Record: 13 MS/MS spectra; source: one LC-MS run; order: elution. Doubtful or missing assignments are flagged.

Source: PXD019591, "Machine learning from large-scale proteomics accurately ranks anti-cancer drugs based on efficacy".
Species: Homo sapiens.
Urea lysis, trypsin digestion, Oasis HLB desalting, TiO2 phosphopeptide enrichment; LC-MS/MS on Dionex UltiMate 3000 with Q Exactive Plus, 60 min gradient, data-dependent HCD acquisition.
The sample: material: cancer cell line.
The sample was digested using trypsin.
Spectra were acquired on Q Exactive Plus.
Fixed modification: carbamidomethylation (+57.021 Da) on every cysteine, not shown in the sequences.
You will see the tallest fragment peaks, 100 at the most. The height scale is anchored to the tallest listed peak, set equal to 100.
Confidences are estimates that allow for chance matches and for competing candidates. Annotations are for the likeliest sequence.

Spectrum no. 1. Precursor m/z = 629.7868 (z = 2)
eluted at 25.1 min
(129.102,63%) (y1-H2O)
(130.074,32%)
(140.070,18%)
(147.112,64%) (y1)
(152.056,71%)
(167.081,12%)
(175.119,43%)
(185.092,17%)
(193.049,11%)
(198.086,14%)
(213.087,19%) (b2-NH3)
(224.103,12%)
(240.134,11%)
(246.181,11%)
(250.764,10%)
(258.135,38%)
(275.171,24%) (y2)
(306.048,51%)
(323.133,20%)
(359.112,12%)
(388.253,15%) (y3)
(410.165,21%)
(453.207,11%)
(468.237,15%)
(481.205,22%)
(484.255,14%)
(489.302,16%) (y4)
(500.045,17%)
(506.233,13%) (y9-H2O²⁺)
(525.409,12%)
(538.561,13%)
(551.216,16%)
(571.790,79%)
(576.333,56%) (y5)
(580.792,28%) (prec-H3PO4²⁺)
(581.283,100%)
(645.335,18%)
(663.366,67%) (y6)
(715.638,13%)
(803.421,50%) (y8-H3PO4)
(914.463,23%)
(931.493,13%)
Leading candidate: QTQS(ph)ASSTLQK
Certainty: 99%

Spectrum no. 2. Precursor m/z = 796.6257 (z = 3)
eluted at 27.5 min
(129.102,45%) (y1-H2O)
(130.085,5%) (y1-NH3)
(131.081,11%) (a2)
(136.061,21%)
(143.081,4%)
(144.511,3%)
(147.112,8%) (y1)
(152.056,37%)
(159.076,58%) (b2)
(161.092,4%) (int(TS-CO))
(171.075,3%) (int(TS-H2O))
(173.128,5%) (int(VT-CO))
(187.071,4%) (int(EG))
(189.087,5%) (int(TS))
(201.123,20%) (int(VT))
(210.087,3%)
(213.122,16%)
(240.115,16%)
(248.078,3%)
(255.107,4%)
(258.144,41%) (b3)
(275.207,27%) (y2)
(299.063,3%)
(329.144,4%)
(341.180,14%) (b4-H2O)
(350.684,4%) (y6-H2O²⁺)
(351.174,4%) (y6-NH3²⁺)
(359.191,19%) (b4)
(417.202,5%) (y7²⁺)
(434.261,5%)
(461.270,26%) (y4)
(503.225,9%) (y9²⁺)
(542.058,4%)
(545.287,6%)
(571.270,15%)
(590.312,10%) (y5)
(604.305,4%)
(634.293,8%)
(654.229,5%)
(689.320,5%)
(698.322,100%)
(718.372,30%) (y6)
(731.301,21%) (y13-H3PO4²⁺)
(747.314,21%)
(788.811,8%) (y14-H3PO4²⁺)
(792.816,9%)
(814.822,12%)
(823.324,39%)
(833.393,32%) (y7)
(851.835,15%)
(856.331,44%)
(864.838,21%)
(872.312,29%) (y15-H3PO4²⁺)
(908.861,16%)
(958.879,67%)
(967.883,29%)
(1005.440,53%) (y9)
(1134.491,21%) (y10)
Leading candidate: TGVTSTS(ph)DS(ph)EEEGDDQEGEKK
Certainty: 90%
Runners-up: TGVTS(ph)TSDS(ph)EEEGDDQEGEKK, probability 5%

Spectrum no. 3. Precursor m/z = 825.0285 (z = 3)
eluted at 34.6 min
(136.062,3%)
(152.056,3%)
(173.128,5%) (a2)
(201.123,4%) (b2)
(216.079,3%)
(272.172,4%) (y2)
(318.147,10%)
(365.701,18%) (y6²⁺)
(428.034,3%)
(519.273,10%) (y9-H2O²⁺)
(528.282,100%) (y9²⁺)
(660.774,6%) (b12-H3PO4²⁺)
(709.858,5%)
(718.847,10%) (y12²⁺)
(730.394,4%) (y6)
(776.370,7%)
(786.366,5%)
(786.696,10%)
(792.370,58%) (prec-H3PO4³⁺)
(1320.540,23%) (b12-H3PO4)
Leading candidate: SLAPDRS(ph)DDEHDPLDNTSRPR
Certainty: 85%
Runners-up: S(ph)LAPDRSDDEHDPLDNTSRPR, probability 5%

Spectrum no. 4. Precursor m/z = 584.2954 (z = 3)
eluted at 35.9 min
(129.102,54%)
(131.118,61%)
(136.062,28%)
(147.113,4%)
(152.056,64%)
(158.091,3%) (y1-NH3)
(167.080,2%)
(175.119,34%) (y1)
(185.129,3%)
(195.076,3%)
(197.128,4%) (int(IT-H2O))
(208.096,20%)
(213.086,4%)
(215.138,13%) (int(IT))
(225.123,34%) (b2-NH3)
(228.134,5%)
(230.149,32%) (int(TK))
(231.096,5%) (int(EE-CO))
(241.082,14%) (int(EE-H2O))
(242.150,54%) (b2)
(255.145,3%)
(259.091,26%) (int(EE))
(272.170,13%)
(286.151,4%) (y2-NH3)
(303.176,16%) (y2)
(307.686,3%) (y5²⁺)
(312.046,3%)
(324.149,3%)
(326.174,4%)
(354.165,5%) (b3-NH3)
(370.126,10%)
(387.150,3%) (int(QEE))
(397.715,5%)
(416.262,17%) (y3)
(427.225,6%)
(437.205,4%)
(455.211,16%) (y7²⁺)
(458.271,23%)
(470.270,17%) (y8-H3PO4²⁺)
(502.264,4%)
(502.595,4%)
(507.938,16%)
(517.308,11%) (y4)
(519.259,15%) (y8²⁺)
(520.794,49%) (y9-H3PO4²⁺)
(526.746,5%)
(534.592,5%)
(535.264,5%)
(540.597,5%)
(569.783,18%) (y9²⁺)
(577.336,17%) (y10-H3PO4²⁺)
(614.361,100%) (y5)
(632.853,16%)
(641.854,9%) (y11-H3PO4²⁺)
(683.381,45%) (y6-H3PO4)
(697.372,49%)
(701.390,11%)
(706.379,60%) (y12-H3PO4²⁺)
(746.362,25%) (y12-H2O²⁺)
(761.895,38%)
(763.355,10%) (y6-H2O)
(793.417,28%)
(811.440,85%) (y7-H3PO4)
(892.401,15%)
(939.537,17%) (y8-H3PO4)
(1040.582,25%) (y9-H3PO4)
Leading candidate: LQEEITKQS(ph)PTLQR
Certainty: 99%

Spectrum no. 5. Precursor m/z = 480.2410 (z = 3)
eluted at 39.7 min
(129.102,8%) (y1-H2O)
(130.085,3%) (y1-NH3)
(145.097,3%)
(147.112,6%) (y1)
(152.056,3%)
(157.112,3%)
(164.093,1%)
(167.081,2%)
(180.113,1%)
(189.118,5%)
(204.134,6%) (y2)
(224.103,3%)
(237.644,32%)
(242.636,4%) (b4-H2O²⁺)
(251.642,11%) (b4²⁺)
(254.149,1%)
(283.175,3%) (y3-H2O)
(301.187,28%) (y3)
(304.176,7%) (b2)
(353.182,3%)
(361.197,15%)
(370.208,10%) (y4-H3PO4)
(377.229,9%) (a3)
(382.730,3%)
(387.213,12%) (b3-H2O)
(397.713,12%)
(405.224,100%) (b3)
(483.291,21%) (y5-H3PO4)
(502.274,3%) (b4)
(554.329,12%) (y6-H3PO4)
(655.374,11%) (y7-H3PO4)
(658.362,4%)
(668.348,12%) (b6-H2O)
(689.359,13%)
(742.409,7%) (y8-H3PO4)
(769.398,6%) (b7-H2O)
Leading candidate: RFTPPSTALS(ph)PGK
Certainty: 99%

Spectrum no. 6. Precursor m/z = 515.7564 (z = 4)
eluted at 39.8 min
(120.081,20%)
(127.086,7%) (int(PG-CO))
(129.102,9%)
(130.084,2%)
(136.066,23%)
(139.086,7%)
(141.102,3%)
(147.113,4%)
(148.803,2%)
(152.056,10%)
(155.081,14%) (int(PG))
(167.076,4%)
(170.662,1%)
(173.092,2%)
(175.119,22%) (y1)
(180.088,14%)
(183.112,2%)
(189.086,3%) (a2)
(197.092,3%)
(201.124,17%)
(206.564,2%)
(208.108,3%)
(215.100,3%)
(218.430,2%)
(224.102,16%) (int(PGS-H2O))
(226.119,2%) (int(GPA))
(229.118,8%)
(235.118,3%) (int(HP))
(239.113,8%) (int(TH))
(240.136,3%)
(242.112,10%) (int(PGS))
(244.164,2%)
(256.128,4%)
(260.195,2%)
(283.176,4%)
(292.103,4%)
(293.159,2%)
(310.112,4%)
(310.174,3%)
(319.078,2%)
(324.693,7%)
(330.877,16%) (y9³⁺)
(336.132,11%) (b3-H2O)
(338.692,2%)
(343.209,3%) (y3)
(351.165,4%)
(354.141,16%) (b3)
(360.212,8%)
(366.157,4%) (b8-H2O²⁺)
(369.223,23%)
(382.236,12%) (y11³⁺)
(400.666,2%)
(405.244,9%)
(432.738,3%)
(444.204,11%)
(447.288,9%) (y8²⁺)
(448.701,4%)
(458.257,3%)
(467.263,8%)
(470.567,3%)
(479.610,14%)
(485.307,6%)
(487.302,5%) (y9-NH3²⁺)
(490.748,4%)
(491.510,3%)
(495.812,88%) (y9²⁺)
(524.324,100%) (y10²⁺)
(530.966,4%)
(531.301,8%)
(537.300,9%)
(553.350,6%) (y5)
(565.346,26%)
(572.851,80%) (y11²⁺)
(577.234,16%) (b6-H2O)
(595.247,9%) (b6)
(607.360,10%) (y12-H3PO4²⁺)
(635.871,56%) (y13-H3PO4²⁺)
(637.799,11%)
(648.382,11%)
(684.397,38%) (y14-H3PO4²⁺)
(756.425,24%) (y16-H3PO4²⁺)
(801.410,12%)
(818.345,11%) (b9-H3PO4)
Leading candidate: DTHPGSPGS(ph)PGPALRPLPAR
Certainty: 99%

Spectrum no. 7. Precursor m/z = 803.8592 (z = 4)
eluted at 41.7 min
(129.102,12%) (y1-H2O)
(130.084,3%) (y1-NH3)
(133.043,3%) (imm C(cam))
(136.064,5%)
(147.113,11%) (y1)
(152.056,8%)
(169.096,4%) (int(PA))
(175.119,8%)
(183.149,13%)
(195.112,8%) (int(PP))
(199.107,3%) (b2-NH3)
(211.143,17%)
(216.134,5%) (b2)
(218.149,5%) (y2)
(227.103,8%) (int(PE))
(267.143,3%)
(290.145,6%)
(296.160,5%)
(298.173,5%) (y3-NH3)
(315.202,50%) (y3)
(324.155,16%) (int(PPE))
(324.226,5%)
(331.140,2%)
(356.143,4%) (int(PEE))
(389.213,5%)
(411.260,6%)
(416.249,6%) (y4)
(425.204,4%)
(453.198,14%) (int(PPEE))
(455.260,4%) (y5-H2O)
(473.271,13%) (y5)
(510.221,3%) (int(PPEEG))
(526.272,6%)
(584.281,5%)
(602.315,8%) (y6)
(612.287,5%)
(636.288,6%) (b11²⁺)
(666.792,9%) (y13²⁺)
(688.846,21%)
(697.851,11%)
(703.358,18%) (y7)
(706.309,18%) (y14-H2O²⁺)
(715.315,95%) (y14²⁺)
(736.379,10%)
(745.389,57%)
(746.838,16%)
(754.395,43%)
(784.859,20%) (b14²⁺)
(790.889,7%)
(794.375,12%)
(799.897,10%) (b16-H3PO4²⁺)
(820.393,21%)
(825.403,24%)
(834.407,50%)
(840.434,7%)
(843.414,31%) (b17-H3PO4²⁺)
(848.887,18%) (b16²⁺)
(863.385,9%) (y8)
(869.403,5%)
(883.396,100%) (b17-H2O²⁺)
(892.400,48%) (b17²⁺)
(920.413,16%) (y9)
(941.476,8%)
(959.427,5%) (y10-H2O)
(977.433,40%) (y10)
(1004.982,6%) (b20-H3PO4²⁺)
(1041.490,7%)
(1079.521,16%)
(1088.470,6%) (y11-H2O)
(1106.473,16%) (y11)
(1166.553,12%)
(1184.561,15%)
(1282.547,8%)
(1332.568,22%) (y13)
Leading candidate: KSS(ph)FNVSDVARPEAAGSPPEEGGCTEGTPAK
Certainty: 55%
Runners-up: KSSFNVS(ph)DVARPEAAGSPPEEGGCTEGTPAK, probability 40%

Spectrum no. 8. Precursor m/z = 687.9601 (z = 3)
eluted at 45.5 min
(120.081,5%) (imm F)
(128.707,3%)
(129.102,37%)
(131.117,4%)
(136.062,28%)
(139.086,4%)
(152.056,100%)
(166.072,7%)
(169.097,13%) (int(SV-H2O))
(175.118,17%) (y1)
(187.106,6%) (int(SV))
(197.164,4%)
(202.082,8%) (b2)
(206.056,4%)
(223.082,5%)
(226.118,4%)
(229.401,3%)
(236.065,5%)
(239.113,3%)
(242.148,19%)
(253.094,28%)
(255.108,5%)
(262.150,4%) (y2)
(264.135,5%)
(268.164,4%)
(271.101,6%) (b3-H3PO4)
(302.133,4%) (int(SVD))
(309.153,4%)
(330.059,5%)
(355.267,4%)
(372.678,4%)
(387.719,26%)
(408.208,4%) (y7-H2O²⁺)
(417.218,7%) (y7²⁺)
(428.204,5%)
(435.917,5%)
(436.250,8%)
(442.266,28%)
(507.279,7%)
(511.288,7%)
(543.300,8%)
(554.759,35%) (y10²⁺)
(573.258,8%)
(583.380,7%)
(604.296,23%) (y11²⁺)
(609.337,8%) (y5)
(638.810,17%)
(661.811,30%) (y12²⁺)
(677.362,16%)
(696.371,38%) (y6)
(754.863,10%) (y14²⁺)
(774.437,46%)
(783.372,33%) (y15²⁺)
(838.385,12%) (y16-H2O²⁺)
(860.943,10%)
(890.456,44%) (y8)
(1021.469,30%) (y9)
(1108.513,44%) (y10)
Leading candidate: NSS(ph)QGSVDVSMGHSSFISR
Certainty: 90%
Runners-up: NS(ph)SQGSVDVSMGHSSFISR, probability 10%

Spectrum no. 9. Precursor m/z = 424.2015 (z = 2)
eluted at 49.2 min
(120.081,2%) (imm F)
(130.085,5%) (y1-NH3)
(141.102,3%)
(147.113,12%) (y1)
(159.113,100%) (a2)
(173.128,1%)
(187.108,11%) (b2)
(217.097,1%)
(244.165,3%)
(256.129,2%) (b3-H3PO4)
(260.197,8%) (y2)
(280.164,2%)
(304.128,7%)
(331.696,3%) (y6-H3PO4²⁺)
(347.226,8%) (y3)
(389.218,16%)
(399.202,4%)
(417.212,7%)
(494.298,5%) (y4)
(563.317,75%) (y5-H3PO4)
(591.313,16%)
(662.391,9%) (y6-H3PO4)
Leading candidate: SVS(ph)FSLK
Certainty: 98%

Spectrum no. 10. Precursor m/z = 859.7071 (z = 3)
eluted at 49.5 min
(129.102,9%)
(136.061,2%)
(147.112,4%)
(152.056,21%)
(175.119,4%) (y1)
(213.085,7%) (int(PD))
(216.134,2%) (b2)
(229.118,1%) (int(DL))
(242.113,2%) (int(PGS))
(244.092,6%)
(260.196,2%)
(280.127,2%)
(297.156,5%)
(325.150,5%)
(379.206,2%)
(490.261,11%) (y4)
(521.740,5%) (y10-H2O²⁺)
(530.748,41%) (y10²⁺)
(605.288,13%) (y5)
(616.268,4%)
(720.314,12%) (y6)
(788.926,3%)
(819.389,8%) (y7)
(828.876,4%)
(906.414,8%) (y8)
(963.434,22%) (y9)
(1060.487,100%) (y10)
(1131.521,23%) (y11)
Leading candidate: SKS(ph)ISSS(ph)NPDLAVAPGSVDDEVSR
Certainty: 20%
Runners-up: SKSIS(ph)SS(ph)NPDLAVAPGSVDDEVSR, probability 15%; SKS(ph)ISS(ph)SNPDLAVAPGSVDDEVSR, probability 15%; SKS(ph)IS(ph)SSNPDLAVAPGSVDDEVSR, probability 15%

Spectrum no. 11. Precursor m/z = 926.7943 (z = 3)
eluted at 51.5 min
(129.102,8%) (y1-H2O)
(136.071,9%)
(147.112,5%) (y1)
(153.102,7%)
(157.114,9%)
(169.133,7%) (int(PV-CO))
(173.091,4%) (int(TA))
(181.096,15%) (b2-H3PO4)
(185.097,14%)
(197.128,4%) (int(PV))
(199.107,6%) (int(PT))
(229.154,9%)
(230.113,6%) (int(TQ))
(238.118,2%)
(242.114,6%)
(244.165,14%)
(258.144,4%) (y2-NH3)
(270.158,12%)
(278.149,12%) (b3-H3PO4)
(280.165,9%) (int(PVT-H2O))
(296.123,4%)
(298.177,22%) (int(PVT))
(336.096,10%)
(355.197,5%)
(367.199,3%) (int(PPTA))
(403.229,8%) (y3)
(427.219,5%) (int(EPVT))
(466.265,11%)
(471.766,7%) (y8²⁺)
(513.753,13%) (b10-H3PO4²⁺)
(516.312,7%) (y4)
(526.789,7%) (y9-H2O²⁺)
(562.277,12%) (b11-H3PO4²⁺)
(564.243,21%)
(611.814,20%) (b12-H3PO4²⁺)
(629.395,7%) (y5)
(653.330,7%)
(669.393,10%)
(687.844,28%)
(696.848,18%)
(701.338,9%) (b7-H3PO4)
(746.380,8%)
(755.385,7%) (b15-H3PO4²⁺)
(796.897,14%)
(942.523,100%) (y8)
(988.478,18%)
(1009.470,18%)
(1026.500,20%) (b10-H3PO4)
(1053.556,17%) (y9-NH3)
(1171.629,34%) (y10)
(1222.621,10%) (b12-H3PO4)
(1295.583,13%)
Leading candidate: T(ph)PPTANHPVEPVTSVTQPSELLQQK
Certainty: 85%
Runners-up: TPPT(ph)ANHPVEPVTSVTQPSELLQQK, probability 15%

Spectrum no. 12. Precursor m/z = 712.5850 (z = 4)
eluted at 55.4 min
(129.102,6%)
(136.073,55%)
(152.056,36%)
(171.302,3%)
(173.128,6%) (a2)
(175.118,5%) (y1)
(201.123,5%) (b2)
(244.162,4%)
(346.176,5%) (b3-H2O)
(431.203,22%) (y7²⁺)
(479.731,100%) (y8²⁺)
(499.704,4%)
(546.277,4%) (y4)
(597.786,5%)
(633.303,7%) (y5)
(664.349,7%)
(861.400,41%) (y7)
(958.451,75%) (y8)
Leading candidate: LSYPPHSVS(ph)PTDINTSLPPMSSFHR
Certainty: 55%
Runners-up: LSYPPHS(ph)VSPTDINTSLPPMSSFHR, probability 10%; LSYPPHSVSPTDINTS(ph)LPPMSSFHR, probability 10%; LSYPPHSVSPT(ph)DINTSLPPMSSFHR, probability 5%

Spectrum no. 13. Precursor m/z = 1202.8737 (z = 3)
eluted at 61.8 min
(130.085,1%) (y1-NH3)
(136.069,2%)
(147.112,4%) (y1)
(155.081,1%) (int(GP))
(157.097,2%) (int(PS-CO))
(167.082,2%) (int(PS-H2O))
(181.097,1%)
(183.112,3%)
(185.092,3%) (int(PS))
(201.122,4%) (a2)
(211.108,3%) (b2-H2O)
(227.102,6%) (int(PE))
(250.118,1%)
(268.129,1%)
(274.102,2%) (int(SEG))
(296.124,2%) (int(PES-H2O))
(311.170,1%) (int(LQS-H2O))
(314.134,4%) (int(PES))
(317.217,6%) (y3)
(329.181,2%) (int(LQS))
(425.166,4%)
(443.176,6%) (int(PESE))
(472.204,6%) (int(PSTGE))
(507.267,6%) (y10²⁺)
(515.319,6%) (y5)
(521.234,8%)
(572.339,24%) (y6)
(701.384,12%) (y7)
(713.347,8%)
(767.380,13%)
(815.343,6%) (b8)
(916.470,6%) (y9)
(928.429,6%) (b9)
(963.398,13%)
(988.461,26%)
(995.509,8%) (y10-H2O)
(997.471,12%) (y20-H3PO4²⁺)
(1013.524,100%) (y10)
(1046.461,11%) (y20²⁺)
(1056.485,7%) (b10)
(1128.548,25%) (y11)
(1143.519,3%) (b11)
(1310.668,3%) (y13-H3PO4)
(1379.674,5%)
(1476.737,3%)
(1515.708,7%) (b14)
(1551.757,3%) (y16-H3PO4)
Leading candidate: EVDPSTGELQSLQMPESEGPSS(ph)LDPSQEGPTGLK
Certainty: 60%
Runners-up: EVDPSTGELQSLQMPESEGPS(ph)SLDPSQEGPTGLK, probability 25%; EVDPSTGELQSLQMPES(ph)EGPSSLDPSQEGPTGLK, probability 5%